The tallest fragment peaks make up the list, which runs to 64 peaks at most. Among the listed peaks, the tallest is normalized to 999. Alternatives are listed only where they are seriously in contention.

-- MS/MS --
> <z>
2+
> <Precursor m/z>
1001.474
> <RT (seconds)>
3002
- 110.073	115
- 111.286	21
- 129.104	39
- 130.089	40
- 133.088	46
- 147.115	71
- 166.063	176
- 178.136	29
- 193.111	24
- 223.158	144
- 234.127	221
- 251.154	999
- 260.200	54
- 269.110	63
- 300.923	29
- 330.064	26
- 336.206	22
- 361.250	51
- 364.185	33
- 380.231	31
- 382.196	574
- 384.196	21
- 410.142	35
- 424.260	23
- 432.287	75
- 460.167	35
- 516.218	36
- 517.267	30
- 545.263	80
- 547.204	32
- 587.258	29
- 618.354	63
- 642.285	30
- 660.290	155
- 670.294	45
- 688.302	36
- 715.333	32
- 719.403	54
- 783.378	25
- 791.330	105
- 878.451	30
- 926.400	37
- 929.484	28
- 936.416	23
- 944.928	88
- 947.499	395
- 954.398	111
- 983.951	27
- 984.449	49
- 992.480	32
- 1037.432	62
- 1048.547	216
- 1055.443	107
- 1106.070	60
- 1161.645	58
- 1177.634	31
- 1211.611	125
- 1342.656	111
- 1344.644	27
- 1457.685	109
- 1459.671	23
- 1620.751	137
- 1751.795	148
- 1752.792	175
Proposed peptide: LHMYDMYTPMTGEATIK (firm)
Modifications: none
Molecular formula: C88H136N20O27S3
Theoretical neutral mass: 2000.9046 Da
Source protein: Oligopeptidase F (pepF, A0A5F0MEF8)
Residues: 302-318
Stretches of unproven order: P9-M10, G12-E13
Annotated peaks: 147.12 y1; 260.20 y2; 361.25 y3; 432.29 y4; 618.35 y6; 719.40 y7; 947.50 y9; 1048.55 y10; 1211.61 y11; 1342.66 y12; 1457.69 y13; 1620.75 y14; 1751.80 y15; 944.93 y16^2; 251.15 b2; 382.20 b3; 545.26 b4; 660.29 b5; 791.33 b6; 954.40 b7; 1055.44 b8; 129.10 y1-H2O; 130.09 y1-NH3; 929.48 y9-H2O; 936.42 y16-NH3^2; 364.19 b3-H2O; 1037.43 b8-H2O; 223.16 a2; 517.27 a4; 926.40 a7; 269.11 HM internal; 410.14 MYD internal; 516.22 PMTGE internal; 547.20 HMYD internal; 587.26 PMTGEA internal; 110.07 immonium H; 1752.79 y15+i

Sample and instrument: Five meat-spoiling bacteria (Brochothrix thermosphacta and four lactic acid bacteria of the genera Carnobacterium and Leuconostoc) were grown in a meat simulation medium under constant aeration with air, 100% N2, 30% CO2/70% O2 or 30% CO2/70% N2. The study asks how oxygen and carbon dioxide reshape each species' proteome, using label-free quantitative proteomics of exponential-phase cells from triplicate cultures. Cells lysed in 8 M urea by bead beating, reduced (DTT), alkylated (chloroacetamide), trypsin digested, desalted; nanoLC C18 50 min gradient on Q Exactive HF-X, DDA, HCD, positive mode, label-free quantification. Peptides were produced with trypsin as the protease. For these measurements the instrument was Q Exactive HF-X and fragmentation was done by HCD.